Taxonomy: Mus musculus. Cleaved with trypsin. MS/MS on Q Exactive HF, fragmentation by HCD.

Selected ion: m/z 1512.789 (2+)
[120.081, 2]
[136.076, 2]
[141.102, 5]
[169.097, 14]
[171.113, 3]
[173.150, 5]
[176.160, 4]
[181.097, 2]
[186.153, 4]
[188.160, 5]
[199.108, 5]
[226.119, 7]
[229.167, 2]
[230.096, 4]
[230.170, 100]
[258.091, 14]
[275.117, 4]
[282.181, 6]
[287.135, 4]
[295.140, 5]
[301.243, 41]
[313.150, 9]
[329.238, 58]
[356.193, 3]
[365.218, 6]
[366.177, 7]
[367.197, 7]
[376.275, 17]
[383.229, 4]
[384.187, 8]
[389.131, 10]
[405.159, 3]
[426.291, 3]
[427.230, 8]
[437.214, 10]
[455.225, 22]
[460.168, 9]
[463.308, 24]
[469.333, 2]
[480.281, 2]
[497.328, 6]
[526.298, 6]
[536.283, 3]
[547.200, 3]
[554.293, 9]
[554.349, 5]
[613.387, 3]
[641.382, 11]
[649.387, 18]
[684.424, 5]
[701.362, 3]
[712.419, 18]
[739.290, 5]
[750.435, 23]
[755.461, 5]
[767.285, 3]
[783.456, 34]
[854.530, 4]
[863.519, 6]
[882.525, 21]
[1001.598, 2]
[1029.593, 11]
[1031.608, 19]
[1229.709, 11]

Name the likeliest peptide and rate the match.
(+229.16)-VPAGSAAVFPC(+57.02)MASGYPTPAITWSK(+229.16)
P(correct): 99%
Alternative assignments: n/a

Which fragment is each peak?
376.275 y1, 463.308 y2, 649.387 y3, 750.435 y4, 863.519 y5, 1031.608 y7, 1229.709 y9, 329.238 b1, 426.291 b2, 497.328 b3, 554.349 b4, 641.382 b5, 712.419 b6, 783.456 b7, 882.525 b8, 1029.593 b9, 301.243 a1, 469.333 a3, 613.387 a5, 684.424 a6, 755.461 a7, 854.530 a8, 1001.598 a9, 141.102 PA-CO internal, 169.097 PA internal, 171.113 AV internal, 181.097 PT-H2O internal, 199.108 PT internal, 226.119 PAG internal, 230.096 PC(+57.02)-CO internal, 258.091 PC(+57.02) internal, 282.181 PAI internal, 287.135 AGSA internal, 313.150 PAGS internal, 367.197 PTPA internal, 383.229 TPAI internal, 384.187 PAGSA internal, 389.131 PC(+57.02)M internal, 405.159 FPC(+57.02) internal, 455.225 PAGSAA internal, 460.168 PC(+57.02)MA internal, 480.281 PTPAI internal, 547.200 PC(+57.02)MAS internal, 120.081 immonium F, 136.076 immonium Y, 230.170 intact tag

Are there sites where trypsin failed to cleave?
Count: 0.